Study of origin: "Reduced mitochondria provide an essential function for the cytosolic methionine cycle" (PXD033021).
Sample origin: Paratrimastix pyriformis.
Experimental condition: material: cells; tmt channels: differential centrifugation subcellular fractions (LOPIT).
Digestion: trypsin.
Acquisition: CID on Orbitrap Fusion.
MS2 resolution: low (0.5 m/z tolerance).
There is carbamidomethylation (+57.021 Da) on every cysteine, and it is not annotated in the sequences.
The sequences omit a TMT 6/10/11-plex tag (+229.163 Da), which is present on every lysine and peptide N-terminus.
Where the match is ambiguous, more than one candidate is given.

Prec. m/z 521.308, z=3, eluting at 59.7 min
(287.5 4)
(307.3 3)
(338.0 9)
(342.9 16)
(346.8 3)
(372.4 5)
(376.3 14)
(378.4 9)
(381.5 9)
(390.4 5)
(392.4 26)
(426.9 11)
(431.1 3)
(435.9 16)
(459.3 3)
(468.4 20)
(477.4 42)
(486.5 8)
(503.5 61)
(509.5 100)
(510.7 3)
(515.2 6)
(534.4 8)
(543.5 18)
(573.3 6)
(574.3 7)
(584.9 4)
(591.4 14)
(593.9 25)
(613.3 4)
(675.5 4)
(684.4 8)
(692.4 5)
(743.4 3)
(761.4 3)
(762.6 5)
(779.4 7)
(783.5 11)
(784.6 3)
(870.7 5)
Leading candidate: HFVAVSTNTK - 99%
Chemical formula: C65[13C]8H118N16[15N]2O19; Calculated monoisotopic mass: 1560.9030 Da; Share of listed intensity explained: 52%; Source protein: Glucose-6-phosphate isomerase (GPI, A0SNW8); Protein positions: 233-242; Precursor neutral mass: 1560.902 Da
Peak labels: 307.3 b3 2+; 342.9 b4 2+; 346.8 y4 2+; 376.3 y1; 390.4 y5 2+; 392.4 b5 2+; 426.9 b6-H2O 2+; 435.9 b6 2+; 459.3 y2-H2O; 477.4 y2; 486.5 b7 2+; 543.5 b8 2+; 573.3 y3-H2O; 574.3 y3-NH3; 584.9 b9-H2O 2+; 591.4 y3; 593.9 b9 2+; 613.3 b3; 675.5 y4-NH3; 684.4 b4; 692.4 y4; 761.4 y5-H2O; 779.4 y5; 783.5 b5; 784.6 b5 13C